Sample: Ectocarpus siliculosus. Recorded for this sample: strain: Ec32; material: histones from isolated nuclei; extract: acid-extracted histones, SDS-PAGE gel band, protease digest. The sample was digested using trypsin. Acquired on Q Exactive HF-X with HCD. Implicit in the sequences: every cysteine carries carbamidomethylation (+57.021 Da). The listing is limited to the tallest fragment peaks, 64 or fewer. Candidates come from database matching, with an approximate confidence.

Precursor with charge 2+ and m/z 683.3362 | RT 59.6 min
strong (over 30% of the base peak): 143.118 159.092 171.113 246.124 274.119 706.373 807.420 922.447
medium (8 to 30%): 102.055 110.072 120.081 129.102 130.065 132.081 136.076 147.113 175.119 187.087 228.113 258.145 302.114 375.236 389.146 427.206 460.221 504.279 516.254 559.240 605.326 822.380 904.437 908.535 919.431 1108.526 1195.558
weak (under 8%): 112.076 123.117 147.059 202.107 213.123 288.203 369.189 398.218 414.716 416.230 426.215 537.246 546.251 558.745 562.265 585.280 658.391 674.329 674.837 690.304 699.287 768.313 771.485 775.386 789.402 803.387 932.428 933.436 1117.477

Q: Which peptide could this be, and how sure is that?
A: GLSWDTTTESLR, 99%

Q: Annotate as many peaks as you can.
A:
mz,ion
102.055,immonium E
143.118,a2
159.092,immonium W
171.113,b2
175.119,y1
246.124,SW-CO internal
258.145,b3
274.119,SW internal
288.203,y2
302.114,WD internal
375.236,y3
389.146,SWD internal
426.215,b4-H2O
504.279,y4
546.251,y9-NH3++
605.326,y5
674.329,prec-H2O++
674.837,prec-H2O++ isotope
706.373,y6
789.402,y7-H2O
807.420,y7
904.437,y8-H2O
922.447,y8
1108.526,y9
1195.558,y10